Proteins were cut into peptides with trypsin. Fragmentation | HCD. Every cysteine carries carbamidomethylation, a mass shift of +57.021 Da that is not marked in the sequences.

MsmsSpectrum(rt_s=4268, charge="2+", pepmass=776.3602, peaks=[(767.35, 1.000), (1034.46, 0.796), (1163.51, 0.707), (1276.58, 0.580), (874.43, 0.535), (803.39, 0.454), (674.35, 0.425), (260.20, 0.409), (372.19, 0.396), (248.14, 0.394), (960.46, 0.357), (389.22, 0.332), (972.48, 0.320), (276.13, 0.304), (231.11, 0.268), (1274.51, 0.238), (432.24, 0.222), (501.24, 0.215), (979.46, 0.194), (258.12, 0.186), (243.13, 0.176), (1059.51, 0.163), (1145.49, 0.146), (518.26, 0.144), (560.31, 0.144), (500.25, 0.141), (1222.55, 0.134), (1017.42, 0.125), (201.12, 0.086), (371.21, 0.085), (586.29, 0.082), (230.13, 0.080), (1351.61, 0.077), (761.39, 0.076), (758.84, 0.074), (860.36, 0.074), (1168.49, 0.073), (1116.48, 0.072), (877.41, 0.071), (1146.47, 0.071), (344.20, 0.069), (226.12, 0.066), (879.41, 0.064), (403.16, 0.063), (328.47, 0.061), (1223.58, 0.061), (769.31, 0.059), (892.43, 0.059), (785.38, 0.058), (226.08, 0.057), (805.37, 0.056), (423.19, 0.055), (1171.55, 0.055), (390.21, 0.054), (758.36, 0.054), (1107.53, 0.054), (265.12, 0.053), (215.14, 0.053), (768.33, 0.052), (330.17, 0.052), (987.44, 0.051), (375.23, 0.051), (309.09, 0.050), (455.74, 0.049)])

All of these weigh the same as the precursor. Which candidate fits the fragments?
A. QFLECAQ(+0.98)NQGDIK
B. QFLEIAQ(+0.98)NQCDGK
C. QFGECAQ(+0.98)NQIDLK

Answer: A
Tally of matched b and y ions: 12 for A, 6 for B and 4 for C.

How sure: almost certain
Matched peaks: 767.35 (prec-H2O++); 1034.46 (y9); 1163.51 (y10); 1276.58 (y11); 874.43 (y8); 803.39 (y7); 674.35 (y6); 260.20 (y2); 372.19 (b3-NH3); 248.14 (a2); 389.22 (b3); 276.13 (b2); 1274.51 (b11-H2O); 432.24 (y4); 501.24 (b4-NH3); 258.12 (b2-H2O); 243.13 (int. LE); 1145.49 (y10-H2O); 518.26 (b4); 560.31 (y5); 500.25 (b4-H2O); 1017.42 (y9-NH3); 371.21 (b3-H2O); 860.36 (b7-H2O); 1146.47 (y10-NH3); 403.16 (int. LEC); 785.38 (y7-H2O); 215.14 (int. LE-CO)